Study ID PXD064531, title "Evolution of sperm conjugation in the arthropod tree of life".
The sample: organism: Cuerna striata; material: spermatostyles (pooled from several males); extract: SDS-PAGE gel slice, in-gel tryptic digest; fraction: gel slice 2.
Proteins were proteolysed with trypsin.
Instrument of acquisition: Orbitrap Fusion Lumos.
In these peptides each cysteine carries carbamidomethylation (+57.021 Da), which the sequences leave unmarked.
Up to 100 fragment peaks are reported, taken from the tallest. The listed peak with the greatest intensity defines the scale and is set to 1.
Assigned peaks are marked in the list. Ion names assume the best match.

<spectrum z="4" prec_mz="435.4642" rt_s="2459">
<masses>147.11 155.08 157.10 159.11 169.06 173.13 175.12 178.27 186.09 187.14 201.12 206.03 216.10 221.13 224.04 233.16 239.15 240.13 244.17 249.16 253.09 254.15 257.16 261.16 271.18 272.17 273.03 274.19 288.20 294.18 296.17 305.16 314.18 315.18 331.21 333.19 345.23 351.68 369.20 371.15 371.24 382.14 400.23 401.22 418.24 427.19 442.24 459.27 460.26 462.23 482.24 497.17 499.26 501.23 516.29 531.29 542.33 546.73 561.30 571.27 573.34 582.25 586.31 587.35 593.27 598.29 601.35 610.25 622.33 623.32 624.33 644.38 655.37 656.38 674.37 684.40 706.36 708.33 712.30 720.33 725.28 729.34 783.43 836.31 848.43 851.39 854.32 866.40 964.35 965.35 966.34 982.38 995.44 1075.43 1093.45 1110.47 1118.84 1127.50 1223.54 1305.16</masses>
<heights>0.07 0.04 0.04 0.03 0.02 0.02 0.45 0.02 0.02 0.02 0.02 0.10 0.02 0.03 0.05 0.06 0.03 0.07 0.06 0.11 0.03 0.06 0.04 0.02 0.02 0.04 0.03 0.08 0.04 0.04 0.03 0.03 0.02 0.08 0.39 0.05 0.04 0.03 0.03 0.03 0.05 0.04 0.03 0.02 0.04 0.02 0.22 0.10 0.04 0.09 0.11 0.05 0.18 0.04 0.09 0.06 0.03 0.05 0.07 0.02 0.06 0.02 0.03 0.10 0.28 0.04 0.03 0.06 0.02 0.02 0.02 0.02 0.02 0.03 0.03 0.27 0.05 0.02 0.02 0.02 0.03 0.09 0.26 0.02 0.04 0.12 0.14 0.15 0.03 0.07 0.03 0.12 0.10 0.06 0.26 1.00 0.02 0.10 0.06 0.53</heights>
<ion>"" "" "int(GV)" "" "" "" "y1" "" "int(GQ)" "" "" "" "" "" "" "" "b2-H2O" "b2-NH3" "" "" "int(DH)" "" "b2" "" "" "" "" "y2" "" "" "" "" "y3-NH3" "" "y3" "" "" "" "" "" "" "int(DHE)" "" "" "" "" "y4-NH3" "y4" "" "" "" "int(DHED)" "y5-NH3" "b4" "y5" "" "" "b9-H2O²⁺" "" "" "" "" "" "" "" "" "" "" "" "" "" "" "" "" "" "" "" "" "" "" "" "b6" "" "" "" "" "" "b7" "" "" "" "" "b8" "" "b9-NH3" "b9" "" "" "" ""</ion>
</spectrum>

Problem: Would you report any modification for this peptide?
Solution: No, there is none to report.

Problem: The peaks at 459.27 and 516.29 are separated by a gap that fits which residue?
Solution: The gap comes to 57.02. The residue that fits is glycine (G), residue mass 57.02.

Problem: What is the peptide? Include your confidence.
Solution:
1) KQEDIDHEDIGQGVR	very strong

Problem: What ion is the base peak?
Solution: The peak at m/z 1110.47 is assigned to b9, which represents the first 9 residues (KQEDIDHED), charge 1+.

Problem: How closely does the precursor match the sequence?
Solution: The calculated value is m/z 435.4643, and the resulting error is -0.3 ppm.